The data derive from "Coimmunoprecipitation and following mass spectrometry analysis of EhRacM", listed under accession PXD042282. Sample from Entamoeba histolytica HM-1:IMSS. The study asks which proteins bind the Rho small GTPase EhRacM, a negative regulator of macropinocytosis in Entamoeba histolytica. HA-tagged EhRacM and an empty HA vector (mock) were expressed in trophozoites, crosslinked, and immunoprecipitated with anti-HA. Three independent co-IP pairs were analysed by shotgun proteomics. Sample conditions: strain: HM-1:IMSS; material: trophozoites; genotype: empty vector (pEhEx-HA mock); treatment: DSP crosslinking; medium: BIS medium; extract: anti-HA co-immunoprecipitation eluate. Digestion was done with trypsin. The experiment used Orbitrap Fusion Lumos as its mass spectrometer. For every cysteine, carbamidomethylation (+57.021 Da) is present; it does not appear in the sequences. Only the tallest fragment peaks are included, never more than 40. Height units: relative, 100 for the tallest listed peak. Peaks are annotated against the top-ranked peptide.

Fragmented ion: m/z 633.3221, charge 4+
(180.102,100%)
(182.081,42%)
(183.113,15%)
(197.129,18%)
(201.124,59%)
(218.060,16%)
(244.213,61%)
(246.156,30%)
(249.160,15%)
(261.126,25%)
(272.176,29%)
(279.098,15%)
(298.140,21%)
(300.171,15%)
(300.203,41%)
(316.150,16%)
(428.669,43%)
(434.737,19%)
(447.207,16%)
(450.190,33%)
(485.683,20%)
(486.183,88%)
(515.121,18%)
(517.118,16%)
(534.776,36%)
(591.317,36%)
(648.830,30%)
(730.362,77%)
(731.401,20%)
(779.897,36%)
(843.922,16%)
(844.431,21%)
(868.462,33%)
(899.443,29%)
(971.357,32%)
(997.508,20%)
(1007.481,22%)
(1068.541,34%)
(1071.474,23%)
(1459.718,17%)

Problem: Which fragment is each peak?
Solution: [(246.156, "y2"), (731.401, "y6"), (868.462, "y7"), (434.737, "y7++"), (997.508, "y8"), (1068.541, "y9"), (534.776, "y9++"), (591.317, "y10++"), (648.830, "y11++"), (1459.718, "y12"), (730.362, "y12++"), (779.897, "y13++"), (843.922, "y14++"), (201.124, "b2"), (316.150, "b3"), (899.443, "y15-NH3++"), (183.113, "b2-H2O"), (298.140, "b3-H2O"), (279.098, "internal YD")]

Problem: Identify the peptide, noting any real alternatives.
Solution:
  VTDLTWQQVYDIAEHDIKEAR	confident

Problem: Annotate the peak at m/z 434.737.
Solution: Assignment for m/z 434.737: y7++, i.e. the last 7 residues (HDIKEAR), charge 2+.

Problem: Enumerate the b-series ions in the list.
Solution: b2 and b3.

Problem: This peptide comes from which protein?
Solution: Malic enzyme, putative (EHI_044970, A0A8U0WNY6), residues 433 to 453 (shared; other genes: 1).